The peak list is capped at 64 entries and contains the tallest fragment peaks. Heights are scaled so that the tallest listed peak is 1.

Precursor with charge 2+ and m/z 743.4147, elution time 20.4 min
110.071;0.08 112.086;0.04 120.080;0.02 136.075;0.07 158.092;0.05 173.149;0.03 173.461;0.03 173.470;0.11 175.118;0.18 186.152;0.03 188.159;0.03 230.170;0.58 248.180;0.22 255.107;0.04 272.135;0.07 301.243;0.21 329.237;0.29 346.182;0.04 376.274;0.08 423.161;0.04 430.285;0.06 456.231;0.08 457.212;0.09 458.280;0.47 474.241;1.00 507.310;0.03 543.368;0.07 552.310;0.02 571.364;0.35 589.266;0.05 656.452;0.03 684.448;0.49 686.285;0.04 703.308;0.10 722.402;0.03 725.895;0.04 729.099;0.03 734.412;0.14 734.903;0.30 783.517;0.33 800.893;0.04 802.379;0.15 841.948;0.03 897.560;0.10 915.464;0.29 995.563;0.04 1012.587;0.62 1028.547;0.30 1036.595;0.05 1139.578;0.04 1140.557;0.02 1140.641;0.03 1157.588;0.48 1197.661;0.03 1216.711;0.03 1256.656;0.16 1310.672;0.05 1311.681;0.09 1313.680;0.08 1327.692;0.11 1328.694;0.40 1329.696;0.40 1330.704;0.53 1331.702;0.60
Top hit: [+229.1629]-VEILVNDQGNR (firm)
Elemental formula: C60[13C]4H109N18[15N]O21 | Error: -0.1 ppm | Cleavages seen: 10 of 10 | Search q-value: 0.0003 | Protein match: Endoplasmic reticulum chaperone BiP (CTHT_0044200, G0S916) | Order not fixed by the main ion series: none
Explained peaks: {"112.09": "imm R-NH3", "158.09": "y1-NH3+", "175.12": "y1+", "230.17": "cleaved tag", "272.14": "y2-NH3+", "301.24": "a1+", "329.24": "b1+", "346.18": "y3+", "430.29": "a2+", "456.23": "y4-H2O+", "457.21": "y4-NH3+", "458.28": "b2+", "474.24": "y4+", "543.37": "a3+", "571.36": "b3+", "589.27": "y5+", "656.45": "a4+", "684.45": "b4+", "686.29": "y6-NH3+", "703.31": "y6+", "734.41": "p-H2O++", "734.90": "p-NH3++", "783.52": "b5+", "802.38": "y7+", "897.56": "b6+", "915.46": "y8+", "995.56": "b7-NH3+", "1012.59": "b7+", "1028.55": "y9+", "1139.58": "y10-H2O+", "1140.56": "y10-NH3+", "1140.64": "b8+", "1157.59": "y10+", "1197.66": "b9+"}

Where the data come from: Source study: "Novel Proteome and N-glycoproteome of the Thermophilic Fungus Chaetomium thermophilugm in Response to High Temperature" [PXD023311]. Source organism: Thermochaetoides thermophila. Conditions of this sample: strain: CGMCC 3.17990; material: mycelium; medium: CCM medium; time: 3 days growth; temperature: 30, 50 and 55 °C mixed in one TMT set; fraction: 17. Protease: trypsin. Run on Q Exactive Plus, fragmented with HCD.